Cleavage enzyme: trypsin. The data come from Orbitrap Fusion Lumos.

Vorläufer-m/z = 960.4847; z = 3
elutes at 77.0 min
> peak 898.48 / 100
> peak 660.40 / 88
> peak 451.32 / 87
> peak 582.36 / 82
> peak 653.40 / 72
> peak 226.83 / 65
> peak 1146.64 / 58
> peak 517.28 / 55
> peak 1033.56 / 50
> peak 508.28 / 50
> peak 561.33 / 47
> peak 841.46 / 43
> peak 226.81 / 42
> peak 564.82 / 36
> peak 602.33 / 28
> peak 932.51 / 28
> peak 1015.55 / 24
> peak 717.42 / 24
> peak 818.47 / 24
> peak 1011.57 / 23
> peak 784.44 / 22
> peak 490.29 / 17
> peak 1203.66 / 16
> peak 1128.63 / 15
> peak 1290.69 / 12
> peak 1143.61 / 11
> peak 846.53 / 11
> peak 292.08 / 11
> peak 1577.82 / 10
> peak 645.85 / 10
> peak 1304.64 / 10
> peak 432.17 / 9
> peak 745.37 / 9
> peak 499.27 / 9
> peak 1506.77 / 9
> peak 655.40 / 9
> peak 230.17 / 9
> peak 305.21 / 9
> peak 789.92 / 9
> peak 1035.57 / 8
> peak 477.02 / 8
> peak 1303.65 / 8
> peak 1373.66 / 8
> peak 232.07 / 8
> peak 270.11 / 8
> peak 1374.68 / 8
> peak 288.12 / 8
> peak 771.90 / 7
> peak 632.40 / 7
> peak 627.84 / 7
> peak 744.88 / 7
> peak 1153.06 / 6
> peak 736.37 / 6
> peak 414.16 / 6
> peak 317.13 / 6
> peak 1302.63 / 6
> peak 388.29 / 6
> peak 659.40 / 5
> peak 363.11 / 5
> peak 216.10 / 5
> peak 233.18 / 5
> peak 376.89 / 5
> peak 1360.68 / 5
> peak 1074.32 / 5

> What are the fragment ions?
y1 451.32, y2 582.36, y3 653.40, y4 784.44, y5 841.46, y6 898.48, y7 1011.57, y9 1302.63, y10 1373.66, b2 490.29, b3 561.33, b4 660.40, b5 717.42, b6 818.47, b7 932.51, b8 1033.56, b9 1146.64, b10 1203.66, b11 1290.69, b13 1506.77, b14 1577.82, b8-H2O 1015.55, b9-H2O 1128.63, a4 632.40, int. TN 216.10, int. AC[Carbamidomethyl] 232.07, int. SEA-H2O 270.11, int. SEA 288.12, int. C[Carbamidomethyl]M 292.08, int. GGMA 317.13, int. AC[Carbamidomethyl]M 363.11, intact tag 305.21

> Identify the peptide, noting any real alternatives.
[TMTpro]-GQAVGTNTIGSSEAC[Carbamidomethyl]MLGGMAMK[TMTpro]
Confidence: 99%
Next best: none found

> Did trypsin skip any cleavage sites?
Zero.